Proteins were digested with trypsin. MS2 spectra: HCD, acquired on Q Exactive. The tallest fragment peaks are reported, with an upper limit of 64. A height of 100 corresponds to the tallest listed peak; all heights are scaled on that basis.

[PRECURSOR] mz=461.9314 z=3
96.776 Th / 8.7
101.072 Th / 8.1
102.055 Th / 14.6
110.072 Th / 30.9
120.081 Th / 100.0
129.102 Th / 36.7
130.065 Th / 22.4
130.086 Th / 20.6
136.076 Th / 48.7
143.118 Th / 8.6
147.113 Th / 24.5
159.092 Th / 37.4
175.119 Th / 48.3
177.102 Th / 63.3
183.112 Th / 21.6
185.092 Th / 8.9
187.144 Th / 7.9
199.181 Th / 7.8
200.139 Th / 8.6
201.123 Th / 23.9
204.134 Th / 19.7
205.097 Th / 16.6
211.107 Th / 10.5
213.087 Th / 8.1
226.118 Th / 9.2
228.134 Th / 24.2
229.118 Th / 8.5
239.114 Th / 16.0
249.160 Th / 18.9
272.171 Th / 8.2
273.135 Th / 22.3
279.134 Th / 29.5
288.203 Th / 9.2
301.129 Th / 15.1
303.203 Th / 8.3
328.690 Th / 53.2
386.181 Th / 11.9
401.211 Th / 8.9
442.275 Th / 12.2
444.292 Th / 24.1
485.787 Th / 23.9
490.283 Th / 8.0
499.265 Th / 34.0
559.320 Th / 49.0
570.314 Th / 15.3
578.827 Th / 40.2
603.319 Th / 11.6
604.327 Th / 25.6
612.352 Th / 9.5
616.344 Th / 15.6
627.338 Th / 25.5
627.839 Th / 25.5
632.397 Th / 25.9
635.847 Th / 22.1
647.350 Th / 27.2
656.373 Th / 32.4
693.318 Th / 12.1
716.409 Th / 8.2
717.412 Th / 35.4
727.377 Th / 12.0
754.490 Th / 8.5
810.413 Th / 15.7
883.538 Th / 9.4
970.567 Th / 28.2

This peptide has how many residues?
The peptide has 11 residues.

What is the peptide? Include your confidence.
LNWSELRPQLK
Estimated probability: 99%

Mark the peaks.
147.113 (y1), 754.490 (y6), 883.538 (y7), 442.275 (y7++), 970.567 (y8), 485.787 (y8++), 578.827 (y9++), 635.847 (y10++), 228.134 (b2), 129.102 (y1-H2O), 130.086 (y1-NH3), 570.314 (y9-NH3++), 627.338 (y10-NH3++), 211.107 (b2-NH3), 200.139 (a2), 101.072 (imm Q), 102.055 (imm E), 159.092 (imm W), 627.839 (y10-NH3++ M+1)